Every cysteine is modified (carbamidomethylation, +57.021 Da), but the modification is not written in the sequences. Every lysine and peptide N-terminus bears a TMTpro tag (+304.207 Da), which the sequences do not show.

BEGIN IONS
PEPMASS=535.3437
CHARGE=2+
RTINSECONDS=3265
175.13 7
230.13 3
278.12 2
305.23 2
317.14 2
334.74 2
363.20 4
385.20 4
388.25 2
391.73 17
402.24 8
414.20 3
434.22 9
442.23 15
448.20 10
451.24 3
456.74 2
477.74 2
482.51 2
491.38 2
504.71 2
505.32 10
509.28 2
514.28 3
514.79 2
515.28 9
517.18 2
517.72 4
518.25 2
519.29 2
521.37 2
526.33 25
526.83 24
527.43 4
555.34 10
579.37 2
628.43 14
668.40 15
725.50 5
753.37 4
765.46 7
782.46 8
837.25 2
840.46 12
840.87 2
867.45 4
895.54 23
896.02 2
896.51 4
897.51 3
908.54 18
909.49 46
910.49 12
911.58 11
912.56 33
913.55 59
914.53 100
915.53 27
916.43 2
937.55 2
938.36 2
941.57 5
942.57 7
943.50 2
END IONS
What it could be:
#1 HLLGGIR 50%
#2 HLLGGLR 50%
The I/L forms fit the peaks equally well.
Precursor neutral mass: 1068.673 Da
What each peak is (top candidate): {"y1": 175.13, "y4-NH3": 385.20, "b5++": 391.73, "y4": 402.24, "a1": 414.20, "b1": 442.23, "y5": 515.28, "prec-H2O++": 526.33, "b2": 555.34, "y6": 628.43, "b3": 668.40, "b4": 725.50, "b5": 782.46, "b6": 895.54}

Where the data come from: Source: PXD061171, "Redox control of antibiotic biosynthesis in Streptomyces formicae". The sample comes from Streptomyces formicae. The sample: material: whole-cell biomass; medium: SFM agar; time: 5 days growth. The protein sample was treated with trypsin for digestion. Instrument = Orbitrap Eclipse; fragmentation = CID. Fragment m/z values are accurate only to about 0.5.